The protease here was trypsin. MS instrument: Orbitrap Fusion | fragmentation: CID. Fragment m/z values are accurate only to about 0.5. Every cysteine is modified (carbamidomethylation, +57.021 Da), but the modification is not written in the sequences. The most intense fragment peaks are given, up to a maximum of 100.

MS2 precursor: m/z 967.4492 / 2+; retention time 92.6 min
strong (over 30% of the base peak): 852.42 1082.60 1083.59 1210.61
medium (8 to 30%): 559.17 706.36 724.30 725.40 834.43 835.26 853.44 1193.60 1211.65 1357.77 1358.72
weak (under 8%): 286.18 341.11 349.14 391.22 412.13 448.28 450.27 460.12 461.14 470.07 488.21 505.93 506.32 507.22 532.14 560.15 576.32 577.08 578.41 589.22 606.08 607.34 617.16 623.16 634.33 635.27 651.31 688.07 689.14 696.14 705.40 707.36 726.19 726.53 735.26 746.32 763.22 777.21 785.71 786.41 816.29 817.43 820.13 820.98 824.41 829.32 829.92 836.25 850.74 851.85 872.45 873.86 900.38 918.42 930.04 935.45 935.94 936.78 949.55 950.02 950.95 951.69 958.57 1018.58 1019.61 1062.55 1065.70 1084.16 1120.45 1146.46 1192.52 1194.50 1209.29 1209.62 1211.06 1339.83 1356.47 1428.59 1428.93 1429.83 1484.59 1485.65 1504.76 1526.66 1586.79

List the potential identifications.
FEGGDAFQPLM[Oxidation]FQTTTK (99%)

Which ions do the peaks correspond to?
m/z 1082.60: y9
m/z 1083.59: y9 13C
m/z 852.42: b8
m/z 1210.61: y10
m/z 1357.77: y11
m/z 725.40: y6
m/z 834.43: b8-H2O
m/z 1358.72: y11 13C
m/z 724.30: b7
m/z 853.44: b8 13C
m/z 1193.60: y10-NH3
m/z 559.17: b6-H2O
m/z 706.36: b7-H2O
m/z 872.45: y7
m/z 450.27: y4
m/z 958.57: parent-H2O++
m/z 1485.65: b13 13C
m/z 578.41: y5
m/z 1484.59: b13
m/z 949.55: b9
m/z 506.32: b5
m/z 1192.52: b11-NH3
m/z 1209.62: b11
m/z 1062.55: b10
m/z 606.08: y10++
m/z 1194.50: y10-NH3 13C
m/z 488.21: b5-H2O
m/z 349.14: y3
m/z 824.41: a8
m/z 1526.66: y13-NH3
m/z 560.15: b6-H2O 13C
m/z 507.22: b5 13C